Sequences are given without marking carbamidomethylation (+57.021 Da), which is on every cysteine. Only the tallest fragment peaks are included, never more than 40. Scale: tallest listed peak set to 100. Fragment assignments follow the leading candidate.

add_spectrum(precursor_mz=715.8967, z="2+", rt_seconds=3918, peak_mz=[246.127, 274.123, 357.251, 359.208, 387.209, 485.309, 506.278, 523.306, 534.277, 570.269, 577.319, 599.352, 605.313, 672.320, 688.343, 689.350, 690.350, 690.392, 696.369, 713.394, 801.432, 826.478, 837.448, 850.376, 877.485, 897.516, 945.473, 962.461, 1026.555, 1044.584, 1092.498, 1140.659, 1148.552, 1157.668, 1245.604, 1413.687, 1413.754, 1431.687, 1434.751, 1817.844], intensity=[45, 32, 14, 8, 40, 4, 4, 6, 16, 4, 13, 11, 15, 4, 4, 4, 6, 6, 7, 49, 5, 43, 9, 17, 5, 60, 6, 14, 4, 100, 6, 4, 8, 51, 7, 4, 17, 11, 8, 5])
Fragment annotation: y3 +PLK = 357.251, y4 +Q = 485.309, y5 +N = 599.352, y6 +N = 713.394, y7 +I = 826.478, y8 +A = 897.516, y9 +F = 1044.584, y10 +I = 1157.668, b2 +CL = 274.123, b3 +I = 387.209, b4 +F = 534.277, b5 +A = 605.313, y6-NH3 = 696.369, a2 = 246.127, a3 = 359.208, a4 = 506.278, a5 = 577.319
Interpretation: CLIFAINNQPLK
Conf.: 99%
Mods: only the fixed ones | Calculated mass: 1429.7752 Da | Observed mass: 1429.779 Da | Order taken from the database: C1-L2, P10-K12

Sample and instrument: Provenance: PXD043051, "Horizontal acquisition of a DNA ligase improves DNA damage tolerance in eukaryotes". Species sampled: Adineta vaga. Proteolysis: trypsin. Instrument for these spectra: timsTOF Pro.